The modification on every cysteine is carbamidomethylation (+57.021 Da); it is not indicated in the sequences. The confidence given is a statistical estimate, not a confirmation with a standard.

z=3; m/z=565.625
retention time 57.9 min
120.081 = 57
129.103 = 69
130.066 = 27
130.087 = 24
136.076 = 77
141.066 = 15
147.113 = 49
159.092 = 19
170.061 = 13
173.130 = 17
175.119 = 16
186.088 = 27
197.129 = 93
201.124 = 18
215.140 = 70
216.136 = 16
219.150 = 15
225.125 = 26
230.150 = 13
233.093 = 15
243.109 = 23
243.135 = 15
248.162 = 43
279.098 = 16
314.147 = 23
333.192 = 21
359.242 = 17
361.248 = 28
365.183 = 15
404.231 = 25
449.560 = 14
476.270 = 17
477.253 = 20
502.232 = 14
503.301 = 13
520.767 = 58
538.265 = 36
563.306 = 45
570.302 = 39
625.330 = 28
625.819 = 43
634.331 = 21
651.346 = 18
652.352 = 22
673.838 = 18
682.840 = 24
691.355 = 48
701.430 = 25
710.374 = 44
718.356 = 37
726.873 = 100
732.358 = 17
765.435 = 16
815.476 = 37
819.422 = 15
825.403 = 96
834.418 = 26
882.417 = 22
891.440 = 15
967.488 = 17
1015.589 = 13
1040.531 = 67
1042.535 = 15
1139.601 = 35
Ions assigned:
| m/z | ion |
|---|---|
| 147.113 | y1 |
| 248.162 | y2 |
| 361.248 | y3 |
| 476.270 | y4 |
| 563.306 | y5 |
| 710.374 | y6 |
| 825.403 | y7 |
| 477.253 | y8²⁺ |
| 1040.531 | y9 |
| 520.767 | y9²⁺ |
| 1139.601 | y10 |
| 570.302 | y10²⁺ |
| 634.331 | y11²⁺ |
| 691.355 | y12²⁺ |
| 726.873 | y13²⁺ |
| 243.135 | b2 |
| 129.103 | y1-H2O |
| 130.087 | y1-NH3 |
| 230.150 | y2-H2O |
| 625.330 | y11-H2O²⁺ |
| 625.819 | y11-NH3²⁺ |
| 682.840 | y12-NH3²⁺ |
| 718.356 | y13-NH3²⁺ |
| 225.125 | b2-H2O |
| 538.265 | b5-H2O |
| 967.488 | b9-H2O |
| 215.140 | a2 |
| 186.088 | internal AN |
| 216.136 | internal SK |
| 243.109 | internal NQ |
| 314.147 | internal ANQ |
| 120.081 | immonium F |
Leading candidate: ELANQVSKDFSDITK [99%]
Mods: none; Chemical formula: C73H119N19O27; Share of listed intensity explained: 64%; Bond coverage: 13 of 14; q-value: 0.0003; Source protein: Nucleolar RNA helicase 2 (Ddx21, Q9JIK5); Species: Mus musculus; Neutral mass: 1693.853 Da

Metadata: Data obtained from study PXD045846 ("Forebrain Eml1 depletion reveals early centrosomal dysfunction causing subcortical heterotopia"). Source organism: Mus musculus. Experimental condition: strain: Neuro2A; material: cells; genotype: BioID-EML1 T243A mutant; treatment: biotin; dose: 0.05 mM; extract: streptavidin pull-down of biotinylated proteins. The peptides result from digestion with trypsin. Acquisition details: instrument Q Exactive, fragmentation HCD.